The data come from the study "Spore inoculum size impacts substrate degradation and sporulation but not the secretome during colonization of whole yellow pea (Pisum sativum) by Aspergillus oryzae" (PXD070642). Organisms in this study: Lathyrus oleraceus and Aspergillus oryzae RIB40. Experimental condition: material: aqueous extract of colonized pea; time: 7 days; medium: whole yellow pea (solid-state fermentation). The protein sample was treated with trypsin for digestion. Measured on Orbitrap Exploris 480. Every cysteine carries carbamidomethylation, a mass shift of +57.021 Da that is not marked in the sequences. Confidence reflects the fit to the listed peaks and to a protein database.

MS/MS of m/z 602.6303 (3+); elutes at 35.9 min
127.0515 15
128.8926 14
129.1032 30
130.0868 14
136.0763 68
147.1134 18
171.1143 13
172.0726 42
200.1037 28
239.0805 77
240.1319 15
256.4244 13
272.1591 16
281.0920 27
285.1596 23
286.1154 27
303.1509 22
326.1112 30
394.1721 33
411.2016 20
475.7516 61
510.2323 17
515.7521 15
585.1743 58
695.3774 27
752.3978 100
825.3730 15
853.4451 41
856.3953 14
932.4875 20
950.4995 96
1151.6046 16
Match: GNNGIAQSNPTGGSQYLK
Certainty: 90%
Next best: -
Mods: none; Chemical formula: C75H120N24O28; Calculated monoisotopic mass: 1804.8704 Da; Precursor mass error: -0.7 ppm; Explained intensity: 65%; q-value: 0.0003; Taxon: Aspergillus oryzae; Measured neutral mass: 1804.869 Da
Ions assigned:
129.1032 → y1-18
130.0868 → y1-17
136.0763 → imm. Y
147.1134 → y1
171.1143 → internal GI
172.0726 → b2
200.1037 → internal AQ
285.1596 → internal NGI
286.1154 → b3
326.1112 → b4-17
475.7516 → y9(2+)
510.2323 → b6-17
695.3774 → y6
752.3978 → y7
853.4451 → y8
856.3953 → b9
932.4875 → y9-18
950.4995 → y9